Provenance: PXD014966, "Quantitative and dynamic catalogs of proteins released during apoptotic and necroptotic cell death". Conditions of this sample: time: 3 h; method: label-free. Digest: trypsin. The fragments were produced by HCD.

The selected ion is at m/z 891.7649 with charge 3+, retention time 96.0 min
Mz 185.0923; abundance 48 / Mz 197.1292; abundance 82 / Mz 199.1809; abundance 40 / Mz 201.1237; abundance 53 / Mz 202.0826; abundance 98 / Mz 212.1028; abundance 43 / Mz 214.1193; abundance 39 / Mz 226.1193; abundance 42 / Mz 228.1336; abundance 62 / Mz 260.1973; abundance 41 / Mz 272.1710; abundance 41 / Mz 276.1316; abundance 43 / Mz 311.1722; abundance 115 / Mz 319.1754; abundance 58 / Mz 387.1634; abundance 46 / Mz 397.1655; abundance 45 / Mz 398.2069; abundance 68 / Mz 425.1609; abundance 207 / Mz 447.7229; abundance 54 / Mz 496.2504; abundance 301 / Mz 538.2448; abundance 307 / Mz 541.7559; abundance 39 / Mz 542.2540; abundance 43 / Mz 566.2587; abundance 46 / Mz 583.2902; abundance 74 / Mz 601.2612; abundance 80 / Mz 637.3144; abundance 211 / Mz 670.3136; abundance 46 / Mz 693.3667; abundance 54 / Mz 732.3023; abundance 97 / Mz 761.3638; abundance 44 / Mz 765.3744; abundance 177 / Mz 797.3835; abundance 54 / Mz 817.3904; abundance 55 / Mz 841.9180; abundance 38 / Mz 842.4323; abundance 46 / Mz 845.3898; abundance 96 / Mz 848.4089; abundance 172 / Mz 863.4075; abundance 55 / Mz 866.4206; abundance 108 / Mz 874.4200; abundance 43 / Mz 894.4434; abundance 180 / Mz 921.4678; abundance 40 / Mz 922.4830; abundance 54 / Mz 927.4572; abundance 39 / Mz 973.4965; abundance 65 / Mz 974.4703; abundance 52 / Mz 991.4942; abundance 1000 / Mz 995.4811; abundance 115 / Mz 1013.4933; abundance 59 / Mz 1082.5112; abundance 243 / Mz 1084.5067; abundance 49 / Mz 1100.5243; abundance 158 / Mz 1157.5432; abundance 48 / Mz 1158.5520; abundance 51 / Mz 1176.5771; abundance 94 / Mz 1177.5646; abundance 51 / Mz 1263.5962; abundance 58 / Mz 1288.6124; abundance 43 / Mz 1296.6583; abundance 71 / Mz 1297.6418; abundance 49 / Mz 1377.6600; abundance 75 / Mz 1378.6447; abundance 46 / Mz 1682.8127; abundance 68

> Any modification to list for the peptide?
Yes, it carries acetylation on the N-terminus.

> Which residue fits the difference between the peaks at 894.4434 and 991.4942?
The gap is 97.0508, which matches proline (P), residue mass 97.0528.

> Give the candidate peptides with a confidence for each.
{"[+42.0106]-MNHIVQTFSPVNSGQPPNYEMLK": "near certain"}

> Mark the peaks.
991.4942  y8
538.2448  b4
496.2504  y8++
1082.5112  b9-H2O
637.3144  b5
425.1609  b3
894.4434  y7
765.3744  b6
848.4089  b7-H2O
1100.5243  b9
995.4811  b8-H2O
311.1722  int PVN
866.4206  b7
202.0826  int NS
732.3023  int PPNYEM
1176.5771  y10
197.1292  int PV
601.2612  int PPNYE
1377.6600  y12
1296.6583  b11
398.2069  int SPVN
1682.8127  b15
228.1336  int VQ
1013.4933  b8
1263.5962  y11
797.3835  y6
447.7229  y7++
974.4703  y8-NH3
1158.5520  y10-H2O
185.0923  int SP
387.1634  int NSGQ
397.1655  a3
542.2540  b9-NH3++
212.1028  int PN
226.1193  int QP
260.1973  y2
214.1193  int VN
541.7559  b9-H2O++

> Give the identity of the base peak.
m/z: 991.4942 | Ion: y8 | Description: the last 8 residues (PPNYEMLK), charge 1+

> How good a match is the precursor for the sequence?
m/z calculated: 891.7648. Resulting error: +0.1 ppm.